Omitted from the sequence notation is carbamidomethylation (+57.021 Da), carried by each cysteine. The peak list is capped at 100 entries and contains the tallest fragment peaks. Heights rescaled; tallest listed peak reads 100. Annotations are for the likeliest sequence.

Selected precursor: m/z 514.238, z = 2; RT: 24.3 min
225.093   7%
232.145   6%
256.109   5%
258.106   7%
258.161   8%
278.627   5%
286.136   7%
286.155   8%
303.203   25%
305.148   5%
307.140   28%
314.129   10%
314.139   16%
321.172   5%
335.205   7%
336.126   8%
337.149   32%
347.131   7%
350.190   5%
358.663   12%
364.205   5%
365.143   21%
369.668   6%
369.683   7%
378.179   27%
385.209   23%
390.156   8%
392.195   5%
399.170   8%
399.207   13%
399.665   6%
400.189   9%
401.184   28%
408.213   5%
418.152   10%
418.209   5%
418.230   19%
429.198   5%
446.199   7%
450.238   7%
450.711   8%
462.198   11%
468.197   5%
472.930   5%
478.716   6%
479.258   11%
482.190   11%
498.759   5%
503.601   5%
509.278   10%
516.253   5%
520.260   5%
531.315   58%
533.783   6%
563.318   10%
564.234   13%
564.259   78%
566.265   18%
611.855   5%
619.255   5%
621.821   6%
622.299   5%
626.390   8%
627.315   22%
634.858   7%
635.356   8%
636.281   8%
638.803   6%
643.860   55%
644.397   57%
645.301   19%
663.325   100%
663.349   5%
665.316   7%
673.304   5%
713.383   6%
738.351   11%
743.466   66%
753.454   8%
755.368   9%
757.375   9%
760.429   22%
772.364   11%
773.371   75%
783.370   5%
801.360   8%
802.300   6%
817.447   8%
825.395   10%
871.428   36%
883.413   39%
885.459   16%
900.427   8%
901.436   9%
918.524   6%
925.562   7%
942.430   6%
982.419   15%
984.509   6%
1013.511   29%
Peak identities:
- 307.140: y2
- 337.149: a4
- 347.131: b4-18
- 365.143: b4
- 378.179: y3
- 418.152: int(WAC)
- 446.199: b5-18
- 564.259: y4
- 663.325: y5
- 883.413: y7
Peptide: SGGYVWACK (confidence 0.99)
Theoretical neutral mass: 1026.4593 Da
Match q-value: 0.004
Species: Caulobacter vibrioides
Observed mass: 1026.461 Da
Specificity: one end was not made by the enzyme

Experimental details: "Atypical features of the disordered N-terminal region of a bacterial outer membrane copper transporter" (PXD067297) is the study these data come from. Taxon: Caulobacter vibrioides NA1000. Cleaved with trypsin. Recorded on timsTOF Pro.